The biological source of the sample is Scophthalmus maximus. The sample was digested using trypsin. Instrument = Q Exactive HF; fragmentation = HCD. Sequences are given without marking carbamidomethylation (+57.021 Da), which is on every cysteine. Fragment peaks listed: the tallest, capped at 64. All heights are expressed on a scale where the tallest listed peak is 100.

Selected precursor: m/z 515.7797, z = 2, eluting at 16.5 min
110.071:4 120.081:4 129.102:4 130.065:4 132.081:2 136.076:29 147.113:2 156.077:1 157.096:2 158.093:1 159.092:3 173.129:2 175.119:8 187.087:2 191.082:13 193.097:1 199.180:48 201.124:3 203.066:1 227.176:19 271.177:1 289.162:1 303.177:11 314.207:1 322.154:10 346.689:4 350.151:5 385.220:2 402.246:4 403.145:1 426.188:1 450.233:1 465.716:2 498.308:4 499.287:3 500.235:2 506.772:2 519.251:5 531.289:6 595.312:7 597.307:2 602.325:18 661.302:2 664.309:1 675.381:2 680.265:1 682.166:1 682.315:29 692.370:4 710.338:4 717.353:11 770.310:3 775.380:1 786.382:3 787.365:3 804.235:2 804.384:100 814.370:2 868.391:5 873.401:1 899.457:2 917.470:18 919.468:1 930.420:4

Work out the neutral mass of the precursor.
The expression (m/z − 1.00728) × 2 evaluates to 1029.545 Da.

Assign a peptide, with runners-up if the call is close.
ILSDAELNR (confidence 0.99)

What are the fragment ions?
175.119,y1
289.162,y2
402.246,y3
531.289,y4
602.325,y5
717.353,y6
804.384,y7
917.470,y8
227.176,b2
314.207,b3
158.093,y1-NH3
385.220,y3-NH3
786.382,y7-H2O
787.365,y7-NH3
899.457,y8-H2O
450.233,y8-H2O++
199.180,a2
506.772,p-H2O++
173.129,int LS-CO
201.124,int LS
203.066,int SD
403.145,int SDAE